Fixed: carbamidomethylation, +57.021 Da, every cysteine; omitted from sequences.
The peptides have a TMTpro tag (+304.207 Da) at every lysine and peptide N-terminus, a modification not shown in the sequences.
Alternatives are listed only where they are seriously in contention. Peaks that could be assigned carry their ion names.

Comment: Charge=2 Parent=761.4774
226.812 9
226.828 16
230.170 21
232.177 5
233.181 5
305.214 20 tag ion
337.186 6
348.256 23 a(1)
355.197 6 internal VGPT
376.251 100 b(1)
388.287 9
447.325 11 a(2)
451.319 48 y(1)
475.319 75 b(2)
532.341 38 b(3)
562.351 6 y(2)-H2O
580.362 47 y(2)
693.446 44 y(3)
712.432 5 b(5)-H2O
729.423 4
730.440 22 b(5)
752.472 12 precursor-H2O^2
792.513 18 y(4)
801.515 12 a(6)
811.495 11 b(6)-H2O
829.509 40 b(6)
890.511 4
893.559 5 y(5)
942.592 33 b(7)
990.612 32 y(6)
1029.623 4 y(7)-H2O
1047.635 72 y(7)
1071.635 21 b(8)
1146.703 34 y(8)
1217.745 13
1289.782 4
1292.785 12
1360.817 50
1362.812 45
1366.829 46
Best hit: AVGPTVIEK
Confidence in the match: 99%
Elemental formula: C57[13C]14H122N12[15N]4O19
Monoisotopic mass: 1520.9423 Da
Mass error: -1.4 ppm
Bonds covered: 8 of 8
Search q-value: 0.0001
From protein: Transcriptional regulator (dctD, Q6MJ90)
Taxon: Bdellovibrio bacteriovorus
Stretches of unproven order: none

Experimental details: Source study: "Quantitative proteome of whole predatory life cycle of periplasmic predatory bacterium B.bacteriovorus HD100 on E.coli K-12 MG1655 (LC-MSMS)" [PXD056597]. Organism of origin: Bdellovibrio bacteriovorus HD100. Conditions of this sample: strain: HD100 and K-12 MG1655; material: cell pellet; genotype: wild type; medium: Ca/HEPES buffer. The protease here was trypsin. The mass spectrometer used for acquisition was Orbitrap Fusion Lumos.